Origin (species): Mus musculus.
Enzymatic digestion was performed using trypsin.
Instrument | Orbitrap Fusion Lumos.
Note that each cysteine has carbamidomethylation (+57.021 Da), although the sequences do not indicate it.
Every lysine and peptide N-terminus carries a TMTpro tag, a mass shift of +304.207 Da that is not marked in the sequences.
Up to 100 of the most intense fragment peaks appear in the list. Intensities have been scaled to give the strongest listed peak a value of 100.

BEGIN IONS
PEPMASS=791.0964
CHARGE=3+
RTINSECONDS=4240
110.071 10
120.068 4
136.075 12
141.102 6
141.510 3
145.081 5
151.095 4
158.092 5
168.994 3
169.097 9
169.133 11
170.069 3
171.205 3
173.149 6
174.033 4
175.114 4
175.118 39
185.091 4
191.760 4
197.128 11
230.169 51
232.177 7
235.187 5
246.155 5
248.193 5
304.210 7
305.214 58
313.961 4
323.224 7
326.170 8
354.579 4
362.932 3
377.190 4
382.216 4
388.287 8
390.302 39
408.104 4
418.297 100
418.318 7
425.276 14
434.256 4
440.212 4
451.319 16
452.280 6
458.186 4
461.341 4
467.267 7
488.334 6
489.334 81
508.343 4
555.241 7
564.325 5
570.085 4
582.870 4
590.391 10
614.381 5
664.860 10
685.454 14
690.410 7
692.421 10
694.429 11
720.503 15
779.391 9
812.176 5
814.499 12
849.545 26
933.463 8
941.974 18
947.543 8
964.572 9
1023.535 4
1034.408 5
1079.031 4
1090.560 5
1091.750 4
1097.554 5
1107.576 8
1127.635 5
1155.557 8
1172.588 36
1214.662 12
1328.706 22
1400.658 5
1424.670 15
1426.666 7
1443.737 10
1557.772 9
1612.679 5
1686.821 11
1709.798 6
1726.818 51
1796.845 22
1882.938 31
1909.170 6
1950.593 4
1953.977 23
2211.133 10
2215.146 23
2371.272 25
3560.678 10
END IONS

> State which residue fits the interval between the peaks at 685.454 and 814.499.
The gap comes to 129.045. The residue that fits is glutamate (E), residue mass 129.043.

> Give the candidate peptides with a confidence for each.
IAPVENDNSYDELKR [confident]

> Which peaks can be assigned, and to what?
136.075 imm Y, 141.102 internal-AP-CO, 158.092 y1-NH3, 169.097 internal-AP, 169.133 internal-PV-CO, 175.118 y1, 197.128 internal-PV, 304.210 y2^2+, 305.214 tag ion, 326.170 internal-PVE, 390.302 a1, 418.297 b1, 425.276 y4^2+, 440.212 internal-PVEN, 458.186 internal-VEND, 461.341 a2, 489.334 b2, 555.241 internal-PVEND, 564.325 y6^2+, 590.391 y2-NH3, 664.860 y8^2+, 685.454 b4, 720.503 y3, 779.391 y10^2+, 814.499 b5, 849.545 y4, 933.463 y13-NH3^2+, 941.974 y13^2+, 947.543 y5-NH3, 964.572 y5, 1090.560 b14-NH3^2+, 1127.635 y6, 1214.662 y7, 1328.706 y8, 1443.737 y9, 1557.772 y10, 1686.821 y11, 1882.938 y13, 1953.977 y14, 2371.272 p

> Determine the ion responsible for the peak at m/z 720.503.
The peak at m/z 720.503 belongs to y3, i.e. the last 3 residues (LKR), charge 1+.

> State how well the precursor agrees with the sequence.
-0.1 ppm, based on a calculated m/z of 791.0965.

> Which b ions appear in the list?
b1, b2, b4 and b5.